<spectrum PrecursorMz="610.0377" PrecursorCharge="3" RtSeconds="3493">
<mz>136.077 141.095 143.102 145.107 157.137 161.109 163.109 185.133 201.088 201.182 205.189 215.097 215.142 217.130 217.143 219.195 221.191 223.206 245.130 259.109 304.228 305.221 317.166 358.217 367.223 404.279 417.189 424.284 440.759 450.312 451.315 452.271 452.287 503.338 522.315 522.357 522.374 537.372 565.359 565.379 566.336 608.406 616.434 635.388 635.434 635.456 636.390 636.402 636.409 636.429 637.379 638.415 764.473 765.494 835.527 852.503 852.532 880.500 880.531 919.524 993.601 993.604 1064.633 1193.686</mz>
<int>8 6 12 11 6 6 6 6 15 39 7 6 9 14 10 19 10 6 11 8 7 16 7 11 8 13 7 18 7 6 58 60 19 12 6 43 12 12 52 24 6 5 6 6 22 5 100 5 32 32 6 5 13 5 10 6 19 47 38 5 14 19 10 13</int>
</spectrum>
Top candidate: (itraq8)-FIAPFLAELAK(itraq8), 0.99
PTMs: an iTRAQ 8-plex tag on the N-terminus and an iTRAQ 8-plex tag on K11
Intensity explained: 34%
Cleavages seen: 9 of 10
Order not fixed by the main ion series: P4-F5
Peak annotations: 451.315 -> y1, 522.357 -> y2, 635.434 -> y3, 764.473 -> y4, 835.527 -> y5, 452.287 -> b1, 565.359 -> b2, 636.402 -> b3, 880.531 -> b5, 993.604 -> b6, 1064.633 -> b7, 1193.686 -> b8, 424.284 -> a1, 537.372 -> a2, 608.406 -> a3, 852.532 -> a5

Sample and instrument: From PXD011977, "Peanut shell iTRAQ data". The biological source of the sample is Arachis hypogaea. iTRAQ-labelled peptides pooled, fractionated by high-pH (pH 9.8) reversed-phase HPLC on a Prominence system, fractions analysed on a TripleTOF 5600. Sample details: run type: fraction series; material: shell; extract: high-pH reversed-phase peptide fraction; itraq channels: mixed treatment conditions. Proteins were digested with trypsin. The instrument in this experiment was TripleTOF 5600.